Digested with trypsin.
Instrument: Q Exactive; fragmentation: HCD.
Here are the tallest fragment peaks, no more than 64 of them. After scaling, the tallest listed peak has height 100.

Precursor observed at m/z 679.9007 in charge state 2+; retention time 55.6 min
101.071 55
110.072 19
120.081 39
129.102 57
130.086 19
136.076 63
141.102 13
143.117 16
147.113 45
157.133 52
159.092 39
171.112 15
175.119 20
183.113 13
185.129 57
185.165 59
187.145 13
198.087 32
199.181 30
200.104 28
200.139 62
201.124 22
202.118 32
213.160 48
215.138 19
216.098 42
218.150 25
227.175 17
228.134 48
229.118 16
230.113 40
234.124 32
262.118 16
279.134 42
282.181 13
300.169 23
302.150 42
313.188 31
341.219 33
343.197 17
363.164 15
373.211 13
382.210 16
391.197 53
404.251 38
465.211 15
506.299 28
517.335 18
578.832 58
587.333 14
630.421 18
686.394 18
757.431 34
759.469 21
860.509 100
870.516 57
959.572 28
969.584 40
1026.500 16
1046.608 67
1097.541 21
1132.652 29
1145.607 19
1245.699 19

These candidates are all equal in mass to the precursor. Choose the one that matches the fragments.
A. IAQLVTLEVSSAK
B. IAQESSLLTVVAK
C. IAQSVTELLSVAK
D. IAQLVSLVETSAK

Answer: C, IAQSVTELLSVAK. b and y ions matched: 6 for A, 8 for B, 12 for C and 6 for D.

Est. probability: 99%
Assignments: 147.113 = y1 +K, 218.150 = y2 +A, 404.251 = y4 +SV, 517.335 = y5 +L, 630.421 = y6 +L, 759.469 = y7 +E, 860.509 = y8 +T, 959.572 = y9 +V, 1046.608 = y10 +S, 1245.699 = y12 +AQ, 185.129 = b2 +IA, 313.188 = b3 +Q, 129.102 = y1-H2O, 130.086 = y1-NH3, 200.139 = y2-H2O, 201.124 = y2-NH3, 578.832 = y11-H2O++, 382.210 = b4-H2O, 157.133 = a2, 101.071 = immonium Q